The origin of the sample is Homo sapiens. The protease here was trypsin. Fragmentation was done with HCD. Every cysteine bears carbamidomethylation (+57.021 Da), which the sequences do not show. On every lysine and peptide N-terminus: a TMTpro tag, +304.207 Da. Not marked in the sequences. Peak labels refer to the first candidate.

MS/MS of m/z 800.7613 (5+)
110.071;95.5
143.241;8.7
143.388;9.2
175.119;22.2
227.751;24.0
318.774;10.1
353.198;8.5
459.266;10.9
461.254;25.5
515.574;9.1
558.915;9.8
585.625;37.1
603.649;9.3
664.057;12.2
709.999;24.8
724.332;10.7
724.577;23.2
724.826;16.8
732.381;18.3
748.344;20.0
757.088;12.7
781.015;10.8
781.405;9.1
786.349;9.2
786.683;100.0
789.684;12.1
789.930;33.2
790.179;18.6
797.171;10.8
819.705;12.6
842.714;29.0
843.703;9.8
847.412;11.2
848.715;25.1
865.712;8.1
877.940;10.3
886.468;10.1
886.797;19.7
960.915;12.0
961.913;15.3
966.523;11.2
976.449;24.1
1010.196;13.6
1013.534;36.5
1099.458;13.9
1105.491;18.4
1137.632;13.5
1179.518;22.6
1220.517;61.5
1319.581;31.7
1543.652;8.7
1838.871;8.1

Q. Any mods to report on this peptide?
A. No modification to report.

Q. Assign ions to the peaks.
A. y1 at 175.119; y4 at 459.266; y6 at 732.381; y7 at 847.412; y8 at 976.449; y9 at 1105.491; y10 at 1220.517; y11 at 1319.581; b3++ at 353.198; b6+++ at 461.254; b9++ at 877.940; b9+++ at 585.625; b12+++ at 709.999; b13+++ at 748.344; b14++ at 1179.518; b14+++ at 786.683; b15+++ at 819.705; b16+++ at 848.715; H immonium at 110.071

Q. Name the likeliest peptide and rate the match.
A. REDKEDEEDEEDDDVSHVDEEDCLGVQR
Estimated probability: 0.99

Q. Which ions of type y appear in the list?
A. y1, y4, y6, y7, y8, y9, y10 and y11.

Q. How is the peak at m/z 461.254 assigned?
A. mz=461.254; ion=b6+++; description=the first 6 residues (REDKED), charge 3+

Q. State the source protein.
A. Peroxisomal membrane protein PEX14 (PEX14, O75381), residues 320 to 347.

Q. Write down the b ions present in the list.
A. b3, b6, b9, b12, b13, b14, b15 and b16.